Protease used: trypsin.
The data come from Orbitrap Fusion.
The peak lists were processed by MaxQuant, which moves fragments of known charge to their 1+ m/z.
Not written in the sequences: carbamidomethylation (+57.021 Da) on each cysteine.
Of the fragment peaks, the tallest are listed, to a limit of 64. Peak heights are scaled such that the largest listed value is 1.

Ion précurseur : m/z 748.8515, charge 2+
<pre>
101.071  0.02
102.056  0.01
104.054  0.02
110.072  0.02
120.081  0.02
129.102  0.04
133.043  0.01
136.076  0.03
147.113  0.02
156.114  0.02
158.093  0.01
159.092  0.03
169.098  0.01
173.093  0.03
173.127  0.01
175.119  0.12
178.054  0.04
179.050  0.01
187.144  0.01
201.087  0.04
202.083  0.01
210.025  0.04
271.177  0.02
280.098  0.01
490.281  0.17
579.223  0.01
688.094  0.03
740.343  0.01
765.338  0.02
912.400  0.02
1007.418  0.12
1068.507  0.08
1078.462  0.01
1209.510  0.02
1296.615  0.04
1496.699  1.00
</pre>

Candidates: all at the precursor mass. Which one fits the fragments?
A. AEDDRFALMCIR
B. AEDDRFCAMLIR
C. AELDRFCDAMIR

C, sequence AELDRFCDAMIR.

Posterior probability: 99%
Peaks accounted for: 102.06 -> imm(E); 104.05 -> imm(M); 120.08 -> imm(F); 133.04 -> imm(C(cam)); 158.09 -> y1-NH3; 173.09 -> a2; 175.12 -> y1; 201.09 -> b2; 271.18 -> y2-NH3; 490.28 -> y4; 740.34 -> prec-NH3++; 765.34 -> y6; 912.40 -> y7; 1007.42 -> b8; 1068.51 -> y8; 1078.46 -> b9; 1209.51 -> b10; 1296.62 -> y10; 1496.70 -> prec